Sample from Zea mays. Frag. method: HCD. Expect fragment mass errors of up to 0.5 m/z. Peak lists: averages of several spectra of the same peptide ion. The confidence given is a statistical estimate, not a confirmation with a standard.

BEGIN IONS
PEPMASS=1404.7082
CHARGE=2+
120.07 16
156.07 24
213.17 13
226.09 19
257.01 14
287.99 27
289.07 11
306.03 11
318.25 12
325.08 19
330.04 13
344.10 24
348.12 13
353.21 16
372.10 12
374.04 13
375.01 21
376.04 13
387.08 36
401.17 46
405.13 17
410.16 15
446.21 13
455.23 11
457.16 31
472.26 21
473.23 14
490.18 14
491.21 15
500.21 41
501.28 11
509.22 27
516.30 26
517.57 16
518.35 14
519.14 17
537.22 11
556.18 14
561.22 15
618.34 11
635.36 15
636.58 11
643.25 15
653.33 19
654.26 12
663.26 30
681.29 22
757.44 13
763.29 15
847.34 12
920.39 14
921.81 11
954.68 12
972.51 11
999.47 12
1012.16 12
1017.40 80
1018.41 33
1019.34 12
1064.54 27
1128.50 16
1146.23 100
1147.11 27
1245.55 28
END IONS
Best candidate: LGFTVYPSPQVSTSVVEPYNSVLSTH (confident, 99%)
Elemental formula: C128H194N30O41
Explained intensity: 53%
Order taken from the database: L1-F3, T4-V5, P7-S8, P9-V15, V16-E17
Fragment matches: 1146.23 [y21^2], 1017.40 [y9], 401.17 [b4-H2O], 500.21 [b5-H2O], 1018.41 [y9 isotope], 457.16 [y4], 663.26 [b6-H2O], 1245.55 [y11], 1064.54 [y20^2], 156.07 [y1], 344.10 [y3], 681.29 [b6], 653.33 [a6], 120.07 [imm F], 1128.50 [y10-H2O], 643.25 [y6], 490.18 [a5], 920.39 [y8], 556.18 [y5], 257.01 [y2], 757.44 [y7], 318.25 [b3], 999.47 [y9-H2O], 847.34 [b8-H2O], 501.28 [b5-H2O isotope], 972.51 [y18^2]